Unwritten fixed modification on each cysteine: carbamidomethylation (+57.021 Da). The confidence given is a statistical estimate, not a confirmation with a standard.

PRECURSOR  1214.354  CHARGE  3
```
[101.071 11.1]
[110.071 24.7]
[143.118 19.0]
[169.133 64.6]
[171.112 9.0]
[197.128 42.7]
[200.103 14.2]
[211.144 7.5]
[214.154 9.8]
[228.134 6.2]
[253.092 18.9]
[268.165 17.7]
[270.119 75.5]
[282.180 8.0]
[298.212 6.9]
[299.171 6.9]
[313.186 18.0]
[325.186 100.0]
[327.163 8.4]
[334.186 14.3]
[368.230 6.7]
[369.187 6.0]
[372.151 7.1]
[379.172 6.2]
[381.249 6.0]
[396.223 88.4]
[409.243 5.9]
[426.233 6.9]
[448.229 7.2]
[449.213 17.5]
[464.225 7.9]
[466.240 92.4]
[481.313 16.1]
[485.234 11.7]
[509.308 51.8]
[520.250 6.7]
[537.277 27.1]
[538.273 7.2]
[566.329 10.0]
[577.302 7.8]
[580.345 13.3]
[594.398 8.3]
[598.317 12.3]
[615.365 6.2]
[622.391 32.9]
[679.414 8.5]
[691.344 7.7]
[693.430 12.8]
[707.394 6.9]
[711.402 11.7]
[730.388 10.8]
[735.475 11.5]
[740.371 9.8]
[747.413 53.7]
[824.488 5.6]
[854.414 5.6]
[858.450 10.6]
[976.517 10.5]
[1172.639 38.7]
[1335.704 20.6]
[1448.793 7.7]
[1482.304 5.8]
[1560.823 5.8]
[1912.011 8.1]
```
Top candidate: AVPVQALLLNQELLLNPTHQIYPVTQPLAPVHN 90%
Molecular formula: C168H270N44O46
Monoisotopic mass: 3640.0141 Da
Explained intensity: 86%
Bonds covered: 14 of 32
Organism: Homo sapiens
Precursor neutral mass: 3640.040 Da
Peak assignments: 325.186 is int. PVQ | 466.240 is y4 | 396.223 is int. PVQA | 270.119 is y2 | 169.133 is int. VP-CO | 747.413 is y7 | 509.308 is int. PVQAL | 197.128 is int. VP | 1172.639 is y11 | 622.391 is int. PVQALL | 537.277 is y5 | 110.071 is imm H | 1335.704 is y12 | 143.118 is a2 | 253.092 is y2-NH3 | 313.186 is int. QAL | 268.165 is b3 | 449.213 is y4-NH3 | 334.186 is int. PVH | 200.103 is int. QA | 485.234 is int. LNQE | 101.071 is imm Q | 730.388 is y7-NH3 | 858.450 is y8-NH3 | 976.517 is y9 | 566.329 is b6 | 740.371 is int. PTHQIY | 171.112 is b2 | 679.414 is b7 | 327.163 is int. TQP | 1912.011 is y17 | 282.180 is int. PLA | 464.225 is int. PTHQ | 1448.793 is y13 | 211.144 is int. PL | 448.229 is y4-H2O | 372.151 is int. NQE | 298.212 is int. ALL | 299.171 is int. VQA | 426.233 is int. LNPT | 520.250 is y5-NH3 | 615.365 is int. PLAPVH | 228.134 is int. VQ | 381.249 is int. LAPV | 369.187 is y3

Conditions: Species sampled: Homo sapiens. Conditions of this sample: material: breast tumour tissue (FFPE) spiked with super-SILAC mix. Method used for fragmentation: HCD.